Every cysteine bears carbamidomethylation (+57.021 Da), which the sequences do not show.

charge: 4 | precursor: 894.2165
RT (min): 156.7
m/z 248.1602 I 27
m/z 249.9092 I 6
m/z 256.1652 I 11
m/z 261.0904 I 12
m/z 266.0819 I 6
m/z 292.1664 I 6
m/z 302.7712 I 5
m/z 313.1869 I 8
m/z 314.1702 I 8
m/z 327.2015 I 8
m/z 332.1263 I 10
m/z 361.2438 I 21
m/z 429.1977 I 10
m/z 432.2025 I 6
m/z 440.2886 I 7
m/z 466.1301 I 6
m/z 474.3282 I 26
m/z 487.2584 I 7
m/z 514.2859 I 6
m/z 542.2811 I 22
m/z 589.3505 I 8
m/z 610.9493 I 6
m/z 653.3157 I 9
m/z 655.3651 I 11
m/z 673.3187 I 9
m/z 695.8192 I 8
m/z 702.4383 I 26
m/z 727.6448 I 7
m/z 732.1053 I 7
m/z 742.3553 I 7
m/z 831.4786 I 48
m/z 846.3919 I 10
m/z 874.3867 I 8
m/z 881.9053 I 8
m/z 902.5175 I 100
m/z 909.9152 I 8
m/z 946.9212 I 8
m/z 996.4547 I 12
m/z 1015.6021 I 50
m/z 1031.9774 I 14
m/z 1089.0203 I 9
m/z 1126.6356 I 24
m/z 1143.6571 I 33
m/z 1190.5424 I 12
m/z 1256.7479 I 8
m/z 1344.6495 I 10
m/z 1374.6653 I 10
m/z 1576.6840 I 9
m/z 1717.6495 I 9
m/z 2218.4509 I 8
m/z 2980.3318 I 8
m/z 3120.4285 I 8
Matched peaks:
* 248.16 = y2 +TK
* 361.24 = y3 +L
* 474.33 = y4 +L
* 589.35 = y5 +D
* 702.44 = y6 +I
* 831.48 = y7 +E
* 902.52 = y8 +A
* 1015.60 = y9 +I
* 1143.66 = y10 +Q
* 1256.75 = y11 +I
* 487.26 = b4
* 673.32 = b6 +AD
* 946.92 = b17++
* 996.45 = b18++ +V
* 1031.98 = b19++ +A
* 1126.64 = y10-NH3
* 256.17 = ALA internal
* 261.09 = ME internal
* 313.19 = AIQ internal
* 314.17 = IAE internal
* 327.20 = ALAA internal
* 332.13 = MEA internal
* 429.20 = AEID internal
Sequence: LLMEADEATFEDTAHAFVALAAIQIAEIDLLTK
Confidence in the match: fairly high
Other contenders: nothing close
Chemical formula: C161H257N37O52S
Monoisotopic mass: 3572.8324 Da
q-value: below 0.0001
Order taken from the database: L1-E4, A5-D6, E7-F17, L20-A22, T32-K33

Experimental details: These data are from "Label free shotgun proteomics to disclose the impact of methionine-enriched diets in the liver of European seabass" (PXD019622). The sample was prepared from Dicentrarchus labrax. The protease used was trypsin. Measurements were performed with Q Exactive as the instrument.